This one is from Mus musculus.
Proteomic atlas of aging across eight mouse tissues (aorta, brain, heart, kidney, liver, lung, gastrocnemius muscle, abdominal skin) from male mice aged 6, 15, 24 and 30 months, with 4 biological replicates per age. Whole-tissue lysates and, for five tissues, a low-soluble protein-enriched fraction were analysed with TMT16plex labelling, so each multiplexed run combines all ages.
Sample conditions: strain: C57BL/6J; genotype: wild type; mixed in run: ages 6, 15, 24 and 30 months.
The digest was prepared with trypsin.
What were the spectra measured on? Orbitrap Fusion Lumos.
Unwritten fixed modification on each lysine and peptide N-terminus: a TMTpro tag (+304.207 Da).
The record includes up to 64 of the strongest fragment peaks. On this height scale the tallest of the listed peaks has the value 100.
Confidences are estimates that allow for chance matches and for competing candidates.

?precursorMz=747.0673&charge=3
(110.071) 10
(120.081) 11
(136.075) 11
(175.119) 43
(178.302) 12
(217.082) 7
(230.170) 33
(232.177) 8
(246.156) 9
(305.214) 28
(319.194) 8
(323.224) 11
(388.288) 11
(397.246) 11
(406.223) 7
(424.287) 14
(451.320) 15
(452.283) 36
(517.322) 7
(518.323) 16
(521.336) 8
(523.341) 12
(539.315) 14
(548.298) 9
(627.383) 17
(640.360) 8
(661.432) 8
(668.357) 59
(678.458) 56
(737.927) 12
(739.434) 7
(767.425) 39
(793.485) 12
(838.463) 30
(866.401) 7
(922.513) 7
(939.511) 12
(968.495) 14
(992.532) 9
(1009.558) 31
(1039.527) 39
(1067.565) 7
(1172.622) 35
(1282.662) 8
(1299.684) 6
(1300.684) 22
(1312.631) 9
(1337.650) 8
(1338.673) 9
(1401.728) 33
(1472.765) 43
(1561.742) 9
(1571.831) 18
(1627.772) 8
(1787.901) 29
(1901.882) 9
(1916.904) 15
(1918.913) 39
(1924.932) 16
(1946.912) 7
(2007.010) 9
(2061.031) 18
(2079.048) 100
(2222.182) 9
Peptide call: FSEVATQYSEDKAR
Posterior probability: 99%
Elemental formula: C86[13C]14H157N21[15N]4O32 | Matched intensity: 56% | Cleavages seen: 12 of 13 | Order not shown by the fragments: S9-E10
What each peak is: {"Imm-F": 120.081, "Imm-Y": 136.075, "y1": 175.119, "internal SE": 217.082, "y2": 246.156, "cleaved tag": 305.214, "y4++": 397.246, "a1": 424.287, "b1": 452.283, "b2": 539.315, "a3": 640.360, "y3-NH3": 661.432, "b3": 668.357, "y3": 678.458, "a4": 739.434, "b4": 767.425, "y4": 793.485, "b5": 838.463, "b6": 939.511, "y6-NH3": 992.532, "y6": 1009.558, "b7": 1067.565, "y7": 1172.622, "y8-H2O": 1282.662, "y8": 1300.684, "y9": 1401.728, "y10": 1472.765, "b11": 1561.742, "y11": 1571.831, "y13": 1787.901}